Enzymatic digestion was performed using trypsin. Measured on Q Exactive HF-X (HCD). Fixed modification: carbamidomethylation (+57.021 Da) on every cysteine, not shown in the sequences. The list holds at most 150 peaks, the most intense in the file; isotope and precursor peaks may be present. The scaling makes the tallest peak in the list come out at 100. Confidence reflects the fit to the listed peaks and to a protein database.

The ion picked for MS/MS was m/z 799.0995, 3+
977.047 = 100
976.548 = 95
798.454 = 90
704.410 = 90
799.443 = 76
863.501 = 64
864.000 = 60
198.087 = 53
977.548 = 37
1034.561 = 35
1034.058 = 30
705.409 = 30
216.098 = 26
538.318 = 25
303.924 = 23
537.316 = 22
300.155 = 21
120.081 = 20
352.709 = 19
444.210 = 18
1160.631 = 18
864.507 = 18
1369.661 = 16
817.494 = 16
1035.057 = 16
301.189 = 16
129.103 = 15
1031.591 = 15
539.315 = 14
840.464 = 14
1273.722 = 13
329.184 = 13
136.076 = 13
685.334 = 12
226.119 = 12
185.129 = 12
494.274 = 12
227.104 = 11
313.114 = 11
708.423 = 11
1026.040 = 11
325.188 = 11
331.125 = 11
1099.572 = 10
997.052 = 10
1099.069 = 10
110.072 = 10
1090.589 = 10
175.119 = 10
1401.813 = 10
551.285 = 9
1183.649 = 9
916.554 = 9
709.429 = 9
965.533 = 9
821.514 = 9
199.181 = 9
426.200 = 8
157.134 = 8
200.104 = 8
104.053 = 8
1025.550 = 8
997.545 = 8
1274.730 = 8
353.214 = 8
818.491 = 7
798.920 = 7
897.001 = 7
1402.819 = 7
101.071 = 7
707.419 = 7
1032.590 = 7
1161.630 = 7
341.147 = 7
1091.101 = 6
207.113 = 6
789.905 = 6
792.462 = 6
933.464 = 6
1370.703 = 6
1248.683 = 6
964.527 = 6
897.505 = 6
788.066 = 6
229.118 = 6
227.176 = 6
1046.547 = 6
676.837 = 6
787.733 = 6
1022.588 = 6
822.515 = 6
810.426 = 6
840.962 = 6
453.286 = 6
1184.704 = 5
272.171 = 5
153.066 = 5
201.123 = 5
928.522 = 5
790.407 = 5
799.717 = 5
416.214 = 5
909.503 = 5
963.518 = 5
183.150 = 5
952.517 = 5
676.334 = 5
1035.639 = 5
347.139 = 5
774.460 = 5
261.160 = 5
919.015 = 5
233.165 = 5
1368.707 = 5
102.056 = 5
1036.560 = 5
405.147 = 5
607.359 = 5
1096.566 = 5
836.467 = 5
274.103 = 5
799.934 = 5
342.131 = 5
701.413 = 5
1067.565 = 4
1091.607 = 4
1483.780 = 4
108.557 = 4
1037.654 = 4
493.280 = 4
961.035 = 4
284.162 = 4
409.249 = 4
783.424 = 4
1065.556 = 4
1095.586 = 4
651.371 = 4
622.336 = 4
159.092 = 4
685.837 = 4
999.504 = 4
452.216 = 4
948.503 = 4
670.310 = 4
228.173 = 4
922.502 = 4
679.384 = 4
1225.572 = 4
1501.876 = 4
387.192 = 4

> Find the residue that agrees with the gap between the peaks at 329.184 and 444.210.
The peaks are 115.026 apart, matching aspartate (D) with residue mass 115.027.

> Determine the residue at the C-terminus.
Arginine (R)

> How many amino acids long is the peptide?
Residue count: 22.

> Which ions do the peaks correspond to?
immonium Q	101.07
immonium E	102.06
immonium F	120.08
AL-CO internal	157.13
y_1	175.12
AL internal	185.13
b_3-H2O	198.09
LD-CO internal	201.12
b_3	216.10
PQ internal	226.12
PE internal	227.10
VK internal	228.17
LD internal	229.12
ALD internal	300.16
a_4	301.19
PQV internal	325.19
b_4	329.18
DPE internal	342.13
y_6(2+)	352.71
y_6(2+)+i	353.21
y_7(2+)	409.25
a_5	416.21
b_5-H2O	426.20
b_5	444.21
PEPQ internal	452.22
PQVK internal	453.29
y_4	494.27
PEPQV internal	551.29
y_5	607.36
b_7	670.31
PEPQVK internal	679.38
y_12(2+)	701.41
y_6	704.41
y_6+i	705.41
b_15(2+)	789.91
b_15(2+)+i	790.41
y_7	817.49
y_7+i	818.49
y_15(2+)	863.50
y_15(2+)+i	864.00
y_15(2+)+2i	864.51
y_8	916.55
y_16-H2O(2+)	919.02
y_17(2+)	976.55
y_17(2+)+i	977.05
y_17(2+)+2i	977.55
y_18-NH3(2+)	1025.55
y_9	1031.59
y_9+i	1032.59
y_18(2+)	1034.06
y_18(2+)+i	1034.56
y_18(2+)+2i	1035.06
y_10	1160.63
y_10+i	1161.63
y_11	1273.72
y_11+i	1274.73
y_12	1401.81
y_12+i	1402.82

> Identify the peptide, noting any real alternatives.
* GSALDPEPQVKLEDVLPLAFTR - 99%

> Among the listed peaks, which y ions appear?
y1, y4, y5, y6, y7, y8, y9, y10, y11, y12, y15, y17 and y18.

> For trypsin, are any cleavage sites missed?
The enzyme failed to cut after K11, giving a count of 1.